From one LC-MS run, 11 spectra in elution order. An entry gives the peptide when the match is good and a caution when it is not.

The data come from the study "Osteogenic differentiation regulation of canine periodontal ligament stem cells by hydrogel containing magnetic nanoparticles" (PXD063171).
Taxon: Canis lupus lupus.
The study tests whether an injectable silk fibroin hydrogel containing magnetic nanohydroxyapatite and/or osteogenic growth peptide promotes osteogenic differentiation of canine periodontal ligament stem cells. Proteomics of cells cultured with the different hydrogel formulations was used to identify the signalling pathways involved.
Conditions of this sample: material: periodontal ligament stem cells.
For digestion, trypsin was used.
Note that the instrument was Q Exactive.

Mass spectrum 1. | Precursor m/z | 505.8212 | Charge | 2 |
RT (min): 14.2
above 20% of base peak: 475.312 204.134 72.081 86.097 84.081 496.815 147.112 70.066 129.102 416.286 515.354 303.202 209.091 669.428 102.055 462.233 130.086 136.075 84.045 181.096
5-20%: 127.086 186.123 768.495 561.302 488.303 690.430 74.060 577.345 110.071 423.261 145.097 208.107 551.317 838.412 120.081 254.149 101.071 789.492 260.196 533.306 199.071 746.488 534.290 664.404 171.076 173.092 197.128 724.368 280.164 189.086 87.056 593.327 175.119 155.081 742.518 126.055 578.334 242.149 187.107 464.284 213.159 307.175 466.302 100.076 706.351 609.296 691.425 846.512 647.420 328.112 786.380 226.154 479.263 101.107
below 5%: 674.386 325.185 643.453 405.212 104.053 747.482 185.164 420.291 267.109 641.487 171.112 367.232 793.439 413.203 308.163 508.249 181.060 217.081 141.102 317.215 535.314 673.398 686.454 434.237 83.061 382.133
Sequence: QPVK[Carbamyl]VLVGK [fairly high, 90%]
Precursor mass error: -0.6 ppm
Fragment annotation: [(70.066, "immonium P"), (72.081, "immonium V"), (84.045, "immonium Q-NH3"), (84.081, "immonium K-NH3"), (86.097, "immonium L/I"), (101.071, "a1"), (101.107, "immonium K"), (129.102, "y1-H2O"), (130.086, "y1-NH3"), (147.112, "y1"), (185.164, "internal VL-CO"), (186.123, "y2-H2O"), (187.107, "y2-NH3"), (197.128, "internal PV"), (204.134, "y2"), (208.107, "b2-H2O"), (209.091, "b2-NH3"), (213.159, "internal VL"), (303.202, "y3"), (307.175, "b3-H2O"), (308.163, "b3-NH3"), (325.185, "b3"), (416.286, "y4"), (479.263, "b4-NH3"), (496.815, "precursor-H2O++"), (515.354, "y5"), (577.345, "b5-H2O"), (578.334, "b5-NH3"), (669.428, "y6-NH3"), (686.454, "y6"), (690.430, "b6-H2O"), (768.495, "y7-NH3"), (789.492, "b7-H2O"), (846.512, "b8-H2O")]

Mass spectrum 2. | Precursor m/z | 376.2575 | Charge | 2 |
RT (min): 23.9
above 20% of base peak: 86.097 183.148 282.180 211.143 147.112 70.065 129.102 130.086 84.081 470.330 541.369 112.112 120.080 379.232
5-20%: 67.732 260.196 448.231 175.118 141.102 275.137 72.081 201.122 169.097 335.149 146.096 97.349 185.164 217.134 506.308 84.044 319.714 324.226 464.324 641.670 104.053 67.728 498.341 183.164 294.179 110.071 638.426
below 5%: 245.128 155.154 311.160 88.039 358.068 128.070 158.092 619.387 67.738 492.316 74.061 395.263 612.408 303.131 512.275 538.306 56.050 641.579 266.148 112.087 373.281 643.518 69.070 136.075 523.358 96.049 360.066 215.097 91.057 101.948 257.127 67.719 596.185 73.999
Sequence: [Delta:H(2)C(2)]-LAAPLLK [fairly high, 85%]
Precursor mass error: +0.1 ppm
Fragment annotation: [(70.065, "immonium P"), (84.081, "immonium K-NH3"), (86.097, "immonium L/I"), (112.112, "a1"), (129.102, "y1-H2O"), (130.086, "y1-NH3"), (141.102, "internal AP-CO"), (147.112, "y1"), (169.097, "internal AP"), (183.148, "a2"), (211.143, "b2"), (260.196, "y2"), (282.180, "b3"), (324.226, "internal PLL"), (373.281, "y3"), (379.232, "b4"), (395.263, "internal APLL"), (464.324, "a5"), (470.330, "y4"), (492.316, "b5"), (541.369, "y5"), (612.408, "y6")]

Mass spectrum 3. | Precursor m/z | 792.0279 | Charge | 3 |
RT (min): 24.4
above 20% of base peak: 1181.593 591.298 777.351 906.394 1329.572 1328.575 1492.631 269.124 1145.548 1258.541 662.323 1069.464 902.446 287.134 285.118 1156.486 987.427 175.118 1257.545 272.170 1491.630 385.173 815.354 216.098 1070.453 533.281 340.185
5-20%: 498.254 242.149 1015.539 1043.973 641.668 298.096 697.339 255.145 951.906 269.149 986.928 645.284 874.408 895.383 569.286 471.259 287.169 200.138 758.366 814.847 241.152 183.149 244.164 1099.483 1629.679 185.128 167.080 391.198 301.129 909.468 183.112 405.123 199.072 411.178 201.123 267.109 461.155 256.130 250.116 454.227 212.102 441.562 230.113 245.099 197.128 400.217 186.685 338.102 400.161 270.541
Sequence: GTQLALC[Carbamidomethyl]HYATSYEDENFPR with an M+2 precursor [high, 99%]
Fragment annotation: [(175.118, "y1"), (255.145, "y2-NH3"), (269.124, "b3-H2O"), (272.170, "y2"), (287.134, "b3"), (400.217, "b4"), (411.178, "internal LC[Carbamidomethyl]H"), (454.227, "b5-NH3"), (461.155, "internal C[Carbamidomethyl]HY"), (471.259, "b5"), (533.281, "y4"), (662.323, "y5"), (777.351, "y6"), (814.847, "y13++"), (815.354, "y13++ isotope"), (906.394, "y7"), (986.928, "y16++"), (987.427, "y16++ isotope"), (1069.464, "y8"), (1099.483, "b19++"), (1156.486, "y9"), (1257.545, "y10"), (1258.541, "y10 isotope"), (1328.575, "y11"), (1329.572, "y11 isotope"), (1491.630, "y12"), (1492.631, "y12 isotope")]

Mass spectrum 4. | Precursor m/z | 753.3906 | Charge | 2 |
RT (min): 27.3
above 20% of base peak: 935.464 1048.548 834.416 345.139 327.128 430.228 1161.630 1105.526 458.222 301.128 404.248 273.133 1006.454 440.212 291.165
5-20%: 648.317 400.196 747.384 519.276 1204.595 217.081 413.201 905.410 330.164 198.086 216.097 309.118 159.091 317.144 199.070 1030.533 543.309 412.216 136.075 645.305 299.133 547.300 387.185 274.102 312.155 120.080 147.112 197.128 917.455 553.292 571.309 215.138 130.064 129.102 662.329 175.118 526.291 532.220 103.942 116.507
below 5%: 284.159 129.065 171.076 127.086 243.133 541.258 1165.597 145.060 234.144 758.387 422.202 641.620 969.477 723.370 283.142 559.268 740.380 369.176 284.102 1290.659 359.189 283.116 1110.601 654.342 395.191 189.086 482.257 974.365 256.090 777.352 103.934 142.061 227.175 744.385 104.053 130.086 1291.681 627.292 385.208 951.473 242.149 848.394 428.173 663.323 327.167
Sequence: AGSEILTSVEDIGSK [high, 99%]
Precursor mass error: +3.0 ppm
Fragment annotation: [(129.065, "b2"), (129.102, "y1-H2O"), (130.086, "y1-NH3"), (145.060, "internal GS"), (147.112, "y1"), (171.076, "internal TS-H2O"), (189.086, "internal TS"), (197.128, "internal LT-H2O"), (198.086, "b3-H2O"), (199.070, "internal SE-H2O"), (215.138, "internal LT"), (216.097, "b3"), (217.081, "internal SE"), (227.175, "internal IL"), (234.144, "y2"), (243.133, "internal EI"), (256.090, "internal GSE-H2O"), (274.102, "internal GSE"), (291.165, "y3"), (312.155, "internal SEI-H2O"), (317.144, "a4"), (327.128, "b4-H2O"), (330.164, "internal SEI"), (345.139, "b4"), (387.185, "internal GSEI"), (404.248, "y4"), (430.228, "a5"), (440.212, "b5-H2O"), (458.222, "b5"), (519.276, "y5"), (543.309, "a6"), (553.292, "b6-H2O"), (571.309, "b6"), (648.317, "y6"), (654.342, "b7-H2O"), (744.385, "precursor-H2O++"), (747.384, "y7"), (834.416, "y8"), (917.455, "y9-H2O"), (935.464, "y9"), (969.477, "b10-H2O"), (1030.533, "y10-H2O"), (1048.548, "y10"), (1161.630, "y11")]

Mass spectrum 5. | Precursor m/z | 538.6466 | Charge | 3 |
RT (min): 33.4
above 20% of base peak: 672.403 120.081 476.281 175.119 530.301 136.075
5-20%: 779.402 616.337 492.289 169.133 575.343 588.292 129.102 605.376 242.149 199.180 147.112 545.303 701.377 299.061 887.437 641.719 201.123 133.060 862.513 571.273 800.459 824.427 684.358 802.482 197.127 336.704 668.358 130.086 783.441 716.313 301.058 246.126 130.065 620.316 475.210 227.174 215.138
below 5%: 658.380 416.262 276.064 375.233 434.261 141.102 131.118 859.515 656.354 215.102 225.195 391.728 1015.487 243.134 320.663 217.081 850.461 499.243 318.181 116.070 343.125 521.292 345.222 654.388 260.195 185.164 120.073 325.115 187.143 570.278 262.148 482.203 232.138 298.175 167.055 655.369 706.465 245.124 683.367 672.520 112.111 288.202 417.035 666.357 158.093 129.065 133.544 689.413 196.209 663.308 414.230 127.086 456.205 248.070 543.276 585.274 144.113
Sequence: SSK[Carbamyl]ELLLQPVTISR [low, 55%]; [Carbamyl]-SSKELLLQPVTISR [very low, 30%]
Fragment annotation (top candidate): [(158.093, "y1-NH3"), (175.119, "y1"), (245.124, "y2-NH3"), (262.148, "y2"), (298.175, "internal PVT"), (318.181, "a3"), (336.704, "y6++"), (375.233, "y3"), (391.728, "y7-H2O++"), (414.230, "internal K[Carbamyl]EL"), (475.210, "b4"), (476.281, "y4"), (570.278, "b5-H2O"), (571.273, "b5-NH3"), (575.343, "y5"), (588.292, "b5"), (654.388, "y6-H2O"), (655.369, "y6-NH3"), (672.403, "y6"), (683.367, "b6-H2O"), (684.358, "b6-NH3"), (701.377, "b6"), (783.441, "y7-NH3"), (800.459, "y7")]

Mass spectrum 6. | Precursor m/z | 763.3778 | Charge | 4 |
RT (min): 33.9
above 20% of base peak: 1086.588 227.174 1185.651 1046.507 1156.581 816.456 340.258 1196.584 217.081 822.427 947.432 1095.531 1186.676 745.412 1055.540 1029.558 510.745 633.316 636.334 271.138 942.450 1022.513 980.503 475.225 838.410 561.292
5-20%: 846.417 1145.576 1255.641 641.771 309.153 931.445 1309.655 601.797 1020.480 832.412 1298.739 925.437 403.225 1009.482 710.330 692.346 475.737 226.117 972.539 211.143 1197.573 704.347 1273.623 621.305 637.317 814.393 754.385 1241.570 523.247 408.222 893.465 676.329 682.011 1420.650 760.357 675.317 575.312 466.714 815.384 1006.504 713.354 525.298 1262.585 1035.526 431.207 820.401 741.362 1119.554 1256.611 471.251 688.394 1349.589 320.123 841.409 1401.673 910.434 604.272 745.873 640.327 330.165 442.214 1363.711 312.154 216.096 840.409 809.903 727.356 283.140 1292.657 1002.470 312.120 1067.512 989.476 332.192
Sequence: QHVQGAAQEAVTAAGASAQQVVDQATEAGQK with an M+1 precursor [medium, 80%]; QHVQGAAQEAVTAAGASAQ[Deamidated]QVVDQATEAGQK [very low, 10%]; QHVQGAAQEAVTAAGASAQQ[Deamidated]VVDQATEAGQK [very low, 5%]
Fragment annotation (top candidate): [(216.096, "internal GAS"), (271.138, "internal AAQ"), (332.192, "y3"), (403.225, "y4"), (466.714, "b9-NH3++"), (475.225, "b9++"), (510.745, "b10++"), (601.797, "b12-H2O++"), (604.272, "b6-NH3"), (621.305, "b6"), (633.316, "y6"), (637.317, "y12++"), (675.317, "b7-NH3"), (692.346, "b7"), (704.347, "y7"), (745.873, "b16++"), (814.393, "y8-H2O"), (815.384, "y8-NH3"), (820.401, "b8"), (832.412, "y8"), (931.445, "b9-H2O"), (947.432, "y9"), (1002.470, "b10-H2O"), (1006.504, "y21-H2O++"), (1020.480, "b10"), (1046.507, "y10"), (1119.554, "b11"), (1145.576, "y11"), (1255.641, "y12-H2O"), (1256.611, "y12-NH3"), (1273.623, "y12"), (1401.673, "y13")]

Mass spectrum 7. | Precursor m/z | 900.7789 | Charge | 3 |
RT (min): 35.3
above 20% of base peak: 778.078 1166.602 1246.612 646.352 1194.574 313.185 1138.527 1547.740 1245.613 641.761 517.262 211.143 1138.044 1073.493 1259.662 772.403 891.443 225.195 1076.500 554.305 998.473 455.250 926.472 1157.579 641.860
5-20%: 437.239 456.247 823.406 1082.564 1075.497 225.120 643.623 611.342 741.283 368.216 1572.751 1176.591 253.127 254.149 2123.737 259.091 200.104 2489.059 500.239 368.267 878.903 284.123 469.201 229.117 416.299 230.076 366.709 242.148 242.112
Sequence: IAQLEEELEEEQGNTELVN[Deamidated]DRLK [medium, 80%]
Fragment annotation: [(313.185, "b3"), (416.299, "y3"), (500.239, "internal QLEE"), (646.352, "y5"), (823.406, "y14++"), (926.472, "b8"), (1138.044, "y19++"), (1194.574, "y20++"), (1259.662, "y11")]

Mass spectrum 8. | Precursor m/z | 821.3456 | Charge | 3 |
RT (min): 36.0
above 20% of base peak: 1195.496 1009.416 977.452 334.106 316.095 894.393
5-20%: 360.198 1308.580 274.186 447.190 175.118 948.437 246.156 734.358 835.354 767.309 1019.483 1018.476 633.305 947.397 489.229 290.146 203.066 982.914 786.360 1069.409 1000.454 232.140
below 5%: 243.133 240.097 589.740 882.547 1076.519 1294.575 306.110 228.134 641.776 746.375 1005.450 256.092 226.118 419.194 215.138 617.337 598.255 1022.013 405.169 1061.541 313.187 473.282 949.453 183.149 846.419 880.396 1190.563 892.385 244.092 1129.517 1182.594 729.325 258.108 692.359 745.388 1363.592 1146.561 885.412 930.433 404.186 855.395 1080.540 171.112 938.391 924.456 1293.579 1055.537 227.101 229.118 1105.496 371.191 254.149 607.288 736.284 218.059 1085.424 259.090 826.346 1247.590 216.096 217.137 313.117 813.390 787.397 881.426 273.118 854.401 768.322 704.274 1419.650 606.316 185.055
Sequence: YQ[Deamidated]C[Carbamidomethyl]TC[Carbamidomethyl]LDGAVGC[Carbamidomethyl]VPLC[Carbamidomethyl]SMDVR [low, 45%]; YQC[Carbamidomethyl]TC[Carbamidomethyl]LDGAVGC[Carbamidomethyl]VPLC[Carbamidomethyl]SMDVR with an M+1 precursor [low, 40%]
Fragment annotation (top candidate): [(175.118, "y1"), (274.186, "y2"), (489.229, "y8++"), (607.288, "y5"), (767.309, "y6"), (880.396, "y7"), (977.452, "y8"), (1005.450, "y18++"), (1076.519, "y9"), (1293.579, "y11")]

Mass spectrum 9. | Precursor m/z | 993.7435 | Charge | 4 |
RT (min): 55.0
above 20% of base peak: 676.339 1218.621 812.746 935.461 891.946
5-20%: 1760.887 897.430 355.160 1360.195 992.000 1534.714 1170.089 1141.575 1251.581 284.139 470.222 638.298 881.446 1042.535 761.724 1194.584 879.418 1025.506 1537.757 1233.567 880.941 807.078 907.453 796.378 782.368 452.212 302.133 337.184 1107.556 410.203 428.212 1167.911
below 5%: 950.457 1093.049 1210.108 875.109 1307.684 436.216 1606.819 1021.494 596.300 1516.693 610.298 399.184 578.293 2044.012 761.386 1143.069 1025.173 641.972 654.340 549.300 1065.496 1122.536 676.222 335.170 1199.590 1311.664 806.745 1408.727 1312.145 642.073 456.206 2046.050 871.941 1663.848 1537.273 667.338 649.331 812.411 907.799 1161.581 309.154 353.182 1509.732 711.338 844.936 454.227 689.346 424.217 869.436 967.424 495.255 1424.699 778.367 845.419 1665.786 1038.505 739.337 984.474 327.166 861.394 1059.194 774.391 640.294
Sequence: TEAPAPASATPQEPWPGPTTLSPTSRPPWAVDPGFAER with an M+2 precursor [fairly high, 90%]
Fragment annotation: [(284.139, "internal PW"), (302.133, "b3"), (309.154, "internal TPQ-H2O"), (327.166, "internal TPQ"), (337.184, "internal APAP"), (353.182, "internal PGPT"), (355.160, "internal PQE"), (399.184, "b4"), (424.217, "internal PAPAS"), (428.212, "internal PASAT"), (452.212, "b5-H2O"), (454.227, "internal PGPTT"), (456.206, "internal TPQE"), (470.222, "b5"), (495.255, "internal PAPASA"), (676.339, "y6"), (761.386, "y21+++"), (761.724, "y21+++ isotope"), (778.367, "b9-H2O"), (796.378, "b9"), (812.746, "y23+++"), (869.436, "a10"), (879.418, "b10-H2O"), (891.946, "y16++"), (897.430, "b10"), (935.461, "y17++"), (992.000, "y18++"), (1025.173, "y28+++"), (1025.506, "y28+++ isotope"), (1042.535, "y19++"), (1093.049, "y20++"), (1122.536, "b12"), (1141.575, "y21++"), (1161.581, "y22-NH3++"), (1170.089, "y22++"), (1210.108, "y23-NH3++"), (1218.621, "y23++"), (1233.567, "b13-H2O"), (1251.581, "b13"), (1311.664, "y24++"), (1360.195, "y25++"), (1424.699, "y26++"), (1516.693, "b15-H2O"), (1534.714, "b15"), (1537.273, "y28++")]

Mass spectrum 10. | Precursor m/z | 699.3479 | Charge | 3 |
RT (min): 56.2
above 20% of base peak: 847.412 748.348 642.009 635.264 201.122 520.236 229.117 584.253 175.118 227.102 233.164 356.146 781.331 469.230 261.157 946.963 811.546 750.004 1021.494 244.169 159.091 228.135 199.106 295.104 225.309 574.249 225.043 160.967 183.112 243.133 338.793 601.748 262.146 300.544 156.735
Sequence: IFYPEIEEVQVLDDTER with an M+1 precursor [fairly high, 90%]
Fragment annotation: [(175.118, "y1"), (233.164, "a2"), (261.157, "b2"), (469.230, "internal PEIE"), (520.236, "y4"), (635.264, "y5"), (748.348, "y6"), (847.412, "y7"), (1021.494, "b8")]

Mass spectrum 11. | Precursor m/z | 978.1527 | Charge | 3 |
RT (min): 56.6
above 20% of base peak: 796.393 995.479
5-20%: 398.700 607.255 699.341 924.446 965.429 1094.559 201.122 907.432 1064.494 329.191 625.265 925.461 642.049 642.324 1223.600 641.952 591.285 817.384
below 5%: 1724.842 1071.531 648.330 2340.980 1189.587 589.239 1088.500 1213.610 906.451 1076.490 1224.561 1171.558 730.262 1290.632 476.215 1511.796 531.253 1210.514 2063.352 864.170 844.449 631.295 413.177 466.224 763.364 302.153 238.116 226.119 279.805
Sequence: ATFSSMPLATSIN[Deamidated]SVSLEVAQPGPSEGPR with an M+1 precursor [fairly high, 90%]
Fragment annotation: [(201.122, "internal SI"), (226.119, "internal QP"), (302.153, "b3-H2O"), (329.191, "y3"), (398.700, "y8++"), (476.215, "b5-H2O"), (607.255, "b6-H2O"), (625.265, "b6"), (642.324, "y6"), (699.341, "y7"), (796.393, "y8"), (817.384, "b8-H2O"), (907.432, "y9-NH3"), (924.446, "y9"), (995.479, "y10"), (1094.559, "y11"), (1189.587, "b12-H2O"), (1223.600, "y12"), (1724.842, "y17")]